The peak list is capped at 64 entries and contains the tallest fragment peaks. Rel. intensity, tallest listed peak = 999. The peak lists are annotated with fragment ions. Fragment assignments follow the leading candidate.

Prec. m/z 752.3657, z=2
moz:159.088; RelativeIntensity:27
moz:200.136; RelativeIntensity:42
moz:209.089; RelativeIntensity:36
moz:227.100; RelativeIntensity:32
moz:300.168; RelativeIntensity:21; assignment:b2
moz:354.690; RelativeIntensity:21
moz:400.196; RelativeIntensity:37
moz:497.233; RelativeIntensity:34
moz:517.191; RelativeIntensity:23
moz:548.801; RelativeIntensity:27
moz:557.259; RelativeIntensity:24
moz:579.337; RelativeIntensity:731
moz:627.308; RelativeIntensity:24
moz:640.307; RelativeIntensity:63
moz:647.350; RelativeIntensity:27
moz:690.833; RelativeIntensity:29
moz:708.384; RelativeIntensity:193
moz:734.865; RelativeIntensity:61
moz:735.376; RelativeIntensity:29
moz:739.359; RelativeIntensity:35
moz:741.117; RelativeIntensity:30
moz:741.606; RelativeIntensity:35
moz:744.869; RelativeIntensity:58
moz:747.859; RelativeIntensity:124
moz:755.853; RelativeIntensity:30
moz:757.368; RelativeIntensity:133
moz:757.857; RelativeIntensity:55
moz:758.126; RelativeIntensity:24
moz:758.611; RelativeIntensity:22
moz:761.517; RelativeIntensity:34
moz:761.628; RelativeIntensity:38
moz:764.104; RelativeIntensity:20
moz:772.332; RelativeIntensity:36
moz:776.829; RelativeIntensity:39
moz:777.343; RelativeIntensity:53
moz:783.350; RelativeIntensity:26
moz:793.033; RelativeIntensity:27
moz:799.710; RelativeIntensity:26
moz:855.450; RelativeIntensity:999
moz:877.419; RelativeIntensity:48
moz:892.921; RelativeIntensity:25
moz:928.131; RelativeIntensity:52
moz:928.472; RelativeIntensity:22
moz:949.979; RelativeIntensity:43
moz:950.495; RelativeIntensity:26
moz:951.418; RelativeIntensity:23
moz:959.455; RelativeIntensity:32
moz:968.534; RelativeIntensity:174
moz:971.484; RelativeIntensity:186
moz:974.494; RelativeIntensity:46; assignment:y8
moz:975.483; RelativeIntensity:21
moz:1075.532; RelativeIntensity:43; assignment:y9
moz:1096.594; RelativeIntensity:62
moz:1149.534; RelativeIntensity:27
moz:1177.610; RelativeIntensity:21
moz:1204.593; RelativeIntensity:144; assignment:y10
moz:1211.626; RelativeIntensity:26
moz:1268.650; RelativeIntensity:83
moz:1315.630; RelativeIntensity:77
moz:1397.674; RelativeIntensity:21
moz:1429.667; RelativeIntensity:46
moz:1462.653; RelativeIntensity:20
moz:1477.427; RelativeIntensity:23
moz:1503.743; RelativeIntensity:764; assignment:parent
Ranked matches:
#1 WLETNINEIESR, strong
Mods: none
Precursor mass error: -13.1 ppm
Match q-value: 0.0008
Protein match: TPR repeats containing protein (CPM_0631, A0A1N5TQY6)
Precursor neutral mass: 1502.717 Da

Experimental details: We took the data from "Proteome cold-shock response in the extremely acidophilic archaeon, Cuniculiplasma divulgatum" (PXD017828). In terms of species, the sample is from Cuniculiplasma divulgatum. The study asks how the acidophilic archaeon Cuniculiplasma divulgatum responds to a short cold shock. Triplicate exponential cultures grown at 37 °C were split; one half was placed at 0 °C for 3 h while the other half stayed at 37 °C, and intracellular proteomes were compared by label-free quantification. Conditions of this sample: strain: S5 (JCM 30642T); material: cells; medium: modified DSMZ medium 88. The peptides come from proteins digested with trypsin.